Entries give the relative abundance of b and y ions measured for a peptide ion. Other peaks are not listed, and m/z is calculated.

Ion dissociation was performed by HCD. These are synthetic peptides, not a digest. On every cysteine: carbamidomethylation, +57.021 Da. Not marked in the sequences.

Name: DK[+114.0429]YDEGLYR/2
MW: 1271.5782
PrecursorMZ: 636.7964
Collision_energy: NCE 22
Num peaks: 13
175.119 9 y1
338.182 11 y2
358.172 33 b2
451.266 1 y3
508.288 19 y4
521.235 19 b3
579.283 37 y8++
752.357 35 y6
765.305 6 b5
822.326 1 b6
915.421 100 y7
935.411 6 b7
1098.474 6 b8

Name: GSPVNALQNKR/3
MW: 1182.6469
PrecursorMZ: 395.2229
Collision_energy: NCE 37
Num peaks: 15
145.061 34 b2
175.119 67 y1
242.114 2 b3
273.161 1 y4++
303.214 21 y2
329.703 18 y5++
365.222 18 y6++
417.257 47 y3
422.243 26 y7++
471.778 14 y8++
545.315 96 y4
658.399 70 y5
729.437 54 y6
843.480 100 y7
942.548 23 y8

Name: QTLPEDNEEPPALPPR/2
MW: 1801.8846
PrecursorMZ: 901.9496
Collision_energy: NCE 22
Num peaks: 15
230.114 14 b2
343.198 18 b3
369.224 100 y3
482.309 9 y4
569.293 2 b5
650.398 3 y6
730.854 47 y13++
747.451 50 y7
787.396 20 y14++
876.494 7 y8
1056.448 16 b9
1119.579 8 y10
1234.606 3 y11
1434.675 17 b13
1460.702 25 y13

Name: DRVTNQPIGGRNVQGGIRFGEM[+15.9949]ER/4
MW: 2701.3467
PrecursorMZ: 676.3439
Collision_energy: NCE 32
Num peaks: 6
175.119 100 y1
357.680 67 b6++
586.294 33 b5
640.349 33 b18+++
714.353 67 b6
811.406 33 b7

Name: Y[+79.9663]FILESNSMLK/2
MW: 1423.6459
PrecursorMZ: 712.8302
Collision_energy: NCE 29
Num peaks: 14
147.113 6 y1
260.197 5 y2
391.105 59 b2
391.237 2 y3
478.269 3 y4
504.189 29 b3
592.312 4 y5
617.273 5 b4
679.344 35 y6
746.316 2 b5
808.387 59 y7
921.471 100 y8
1034.555 39 y9
1181.623 1 y10

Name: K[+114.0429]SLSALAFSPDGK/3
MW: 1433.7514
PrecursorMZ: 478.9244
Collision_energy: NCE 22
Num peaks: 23
204.134 8 y2
208.611 2 y4++
252.127 3 y5++
301.169 2 b5++
319.161 2 y3
325.661 22 y6++
357.711 13 b6++
361.179 10 y7++
393.229 11 b7++
416.214 40 y4
417.721 4 y8++
443.261 2 b3
466.764 3 b8++
503.246 61 y5
510.280 4 b9++
530.293 4 b4
601.330 95 b5
650.314 100 y6
714.414 73 b6
721.352 68 y7
785.452 53 b7
834.436 3 y8
932.520 3 b8

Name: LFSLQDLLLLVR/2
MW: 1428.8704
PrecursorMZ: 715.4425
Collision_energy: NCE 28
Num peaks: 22
175.119 13 y1
261.160 46 b2
274.187 15 y2
348.192 31 b3
387.271 25 y3
461.276 4 b4
485.308 6 y8++
500.355 28 y4
541.850 3 y9++
589.334 2 b5
613.440 28 y5
658.900 7 y11++
704.361 4 b6
726.524 24 y6
817.445 3 b7
841.551 63 y7
930.529 4 b8
969.609 82 y8
1043.614 3 b9
1082.693 23 y9
1169.725 100 y10
1316.794 4 y11